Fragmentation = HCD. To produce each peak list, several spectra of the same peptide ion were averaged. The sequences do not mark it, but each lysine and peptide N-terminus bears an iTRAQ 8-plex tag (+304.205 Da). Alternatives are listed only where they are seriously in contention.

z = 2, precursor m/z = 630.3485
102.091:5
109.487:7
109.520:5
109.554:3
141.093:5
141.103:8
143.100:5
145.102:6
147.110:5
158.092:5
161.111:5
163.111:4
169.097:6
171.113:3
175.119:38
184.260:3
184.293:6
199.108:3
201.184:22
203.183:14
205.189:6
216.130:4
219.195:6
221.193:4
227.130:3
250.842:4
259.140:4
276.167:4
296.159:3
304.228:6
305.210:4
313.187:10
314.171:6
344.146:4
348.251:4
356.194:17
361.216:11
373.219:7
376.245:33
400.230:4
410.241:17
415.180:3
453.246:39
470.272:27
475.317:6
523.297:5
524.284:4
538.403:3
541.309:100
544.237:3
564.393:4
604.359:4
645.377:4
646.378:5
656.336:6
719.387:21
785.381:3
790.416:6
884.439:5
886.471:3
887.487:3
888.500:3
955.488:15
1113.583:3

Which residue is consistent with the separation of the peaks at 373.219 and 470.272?
The gap is 97.053, which matches proline (P), residue mass 97.053.

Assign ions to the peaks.
y1 175.119 | y2 276.167 | y3 373.219 | y4 470.272 | y5 541.309 | y6 656.336 | y7 785.381 | y8 884.439 | b1 376.245 | b2 475.317 | b3 604.359 | b4 719.387 | b5 790.416 | y1-NH3 158.092 | y2-NH3 259.140 | y3-NH3 356.194 | y4-NH3 453.246 | y5-H2O 523.297 | y5-NH3 524.284 | a1 348.251 | internal AP-CO 141.103 | internal AP 169.097 | internal PT-CO 171.113 | internal PT 199.108 | internal PPT 296.159 | internal VED 344.146 | internal VEDA 415.180 | whole tag 305.210

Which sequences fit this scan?
AVEDAPPTR
Assignment confidence: high, 99%

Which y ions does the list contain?
y1, y2, y3, y4, y5, y6, y7 and y8.

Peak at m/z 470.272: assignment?
Peak m/z 470.272 -> y4: the last 4 residues (PPTR), charge 1+.

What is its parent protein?
Indole-3-glycerol phosphate synthase, chloroplastic (IGPS, P49572), residues 156 to 164.